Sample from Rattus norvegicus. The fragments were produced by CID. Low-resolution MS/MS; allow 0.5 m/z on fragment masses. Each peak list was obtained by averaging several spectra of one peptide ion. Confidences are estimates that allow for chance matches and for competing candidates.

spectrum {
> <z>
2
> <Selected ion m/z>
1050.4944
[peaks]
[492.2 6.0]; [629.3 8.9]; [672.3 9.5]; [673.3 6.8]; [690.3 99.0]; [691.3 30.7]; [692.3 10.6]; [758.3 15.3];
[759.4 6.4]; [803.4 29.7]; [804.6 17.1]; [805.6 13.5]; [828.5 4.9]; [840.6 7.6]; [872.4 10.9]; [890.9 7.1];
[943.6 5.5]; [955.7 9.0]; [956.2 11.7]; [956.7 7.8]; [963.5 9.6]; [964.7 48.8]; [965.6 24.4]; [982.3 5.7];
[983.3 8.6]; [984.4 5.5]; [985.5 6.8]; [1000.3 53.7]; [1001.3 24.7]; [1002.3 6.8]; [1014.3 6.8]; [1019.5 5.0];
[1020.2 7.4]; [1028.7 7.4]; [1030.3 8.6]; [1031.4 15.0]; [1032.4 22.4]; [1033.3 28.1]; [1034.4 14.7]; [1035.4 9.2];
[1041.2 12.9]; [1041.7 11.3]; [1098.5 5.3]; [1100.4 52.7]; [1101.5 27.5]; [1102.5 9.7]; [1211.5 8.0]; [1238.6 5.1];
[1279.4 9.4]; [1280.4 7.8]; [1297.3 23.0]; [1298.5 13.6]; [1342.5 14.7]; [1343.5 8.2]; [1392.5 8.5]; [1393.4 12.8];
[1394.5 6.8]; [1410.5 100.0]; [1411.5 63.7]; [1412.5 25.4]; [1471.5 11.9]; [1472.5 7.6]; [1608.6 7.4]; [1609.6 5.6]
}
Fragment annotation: 690.3 y6+, 803.4 y7+ +L, 1100.4 y10+ +PSL, 1342.5 y12+ +NQ, 1471.5 y13+ +E, 840.6 y15++ +AH, 890.9 y16++ +T, 964.7 y17++ +F, 629.3 b6+, 758.3 b7+ +E, 872.4 b8+ +N, 1000.3 b9+ +Q, 1297.3 b12+ +PSL, 1410.5 b13+ +L, 985.5 y9-H2O+, 1211.5 y11-NH3+, 982.3 b9-H2O+, 983.3 b9-NH3+, 1279.4 b12-H2O+, 1392.5 b13-H2O+, 1393.4 b13-NH3+, 672.3 y6-H2O+ or y12++, 1041.2 precursor-H2O++, 691.3 y6+ iso1, 759.4 b7+ iso1, 804.6 y7+ iso1, 984.4 b9-NH3+ iso1, 1001.3 b9+ iso1, 1101.5 y10+ iso1, 1298.5 b12+ iso1, 1343.5 y12+ iso1, 1394.5 b13-NH3+ iso1, 1411.5 b13+ iso1, 1472.5 y13+ iso1
Call: GDFTAHENQPSLLPTGC(+57.02)QK
Confidence: 99%
Elemental formula: C89H138N26O31S | Calculated monoisotopic mass: 2098.9742 Da | Share of listed intensity explained: 71% | Source protein: Torsin-1A-interacting protein 1 (Tor1aip1, Q5PQX1)